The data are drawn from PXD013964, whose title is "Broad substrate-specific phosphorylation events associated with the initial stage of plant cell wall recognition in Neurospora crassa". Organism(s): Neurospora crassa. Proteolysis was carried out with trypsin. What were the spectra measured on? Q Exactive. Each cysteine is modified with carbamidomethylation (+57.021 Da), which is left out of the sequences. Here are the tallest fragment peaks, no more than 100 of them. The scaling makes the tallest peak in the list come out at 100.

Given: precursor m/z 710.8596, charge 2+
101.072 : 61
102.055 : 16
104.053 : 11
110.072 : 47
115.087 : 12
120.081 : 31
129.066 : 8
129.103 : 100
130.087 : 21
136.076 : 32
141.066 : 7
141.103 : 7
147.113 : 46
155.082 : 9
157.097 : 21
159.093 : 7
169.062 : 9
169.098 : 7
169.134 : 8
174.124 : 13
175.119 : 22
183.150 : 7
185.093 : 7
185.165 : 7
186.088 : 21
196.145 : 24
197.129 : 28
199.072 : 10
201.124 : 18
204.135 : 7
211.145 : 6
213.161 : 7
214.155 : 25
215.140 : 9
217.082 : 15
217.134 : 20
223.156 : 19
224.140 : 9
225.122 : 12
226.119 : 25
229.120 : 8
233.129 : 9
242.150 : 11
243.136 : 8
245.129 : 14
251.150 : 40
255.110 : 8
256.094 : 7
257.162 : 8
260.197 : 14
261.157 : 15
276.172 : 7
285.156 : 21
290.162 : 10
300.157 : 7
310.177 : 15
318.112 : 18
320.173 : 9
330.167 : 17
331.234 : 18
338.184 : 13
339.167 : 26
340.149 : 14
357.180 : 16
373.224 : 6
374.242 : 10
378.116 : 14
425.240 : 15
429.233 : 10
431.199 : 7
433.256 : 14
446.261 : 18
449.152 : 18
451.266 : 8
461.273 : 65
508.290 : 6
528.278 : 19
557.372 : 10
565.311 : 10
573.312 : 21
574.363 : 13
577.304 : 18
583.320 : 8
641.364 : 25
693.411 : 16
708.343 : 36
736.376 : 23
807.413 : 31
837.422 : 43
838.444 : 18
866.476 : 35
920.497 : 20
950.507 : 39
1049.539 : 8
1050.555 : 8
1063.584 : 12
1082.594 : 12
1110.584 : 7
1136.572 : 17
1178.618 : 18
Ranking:
1. VGQSELVMMDAIK	99%
Modifications: none | Calculated mass: 1419.7102 Da | Precursor error: -3.9 ppm | Explained intensity: 33% | Bond coverage: 11 of 12 | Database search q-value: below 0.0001 | Protein: RNA polymerase I associated factor, A49-like protein (NCU06485, Q7RYI9) | Taxon: Neurospora crassa | Order not fixed by the main ion series: V1-G2
Peak labels: 101.072 [immonium Q], 102.055 [immonium E], 104.053 [immonium M], 129.103 [a2], 130.087 [y1-NH3], 147.113 [y1], 157.097 [b2], 257.162 [a3], 260.197 [y2], 285.156 [b3], 300.157 [int. DAI], 318.112 [int. MDA], 330.167 [int. SEL], 331.234 [y3], 378.116 [int. MMD], 429.233 [y4-NH3], 431.199 [int. MDAI], 446.261 [y4], 449.152 [int. MMDA], 577.304 [y5], 708.343 [y6], 807.413 [y7], 920.497 [y8], 1049.539 [y9], 1136.572 [y10]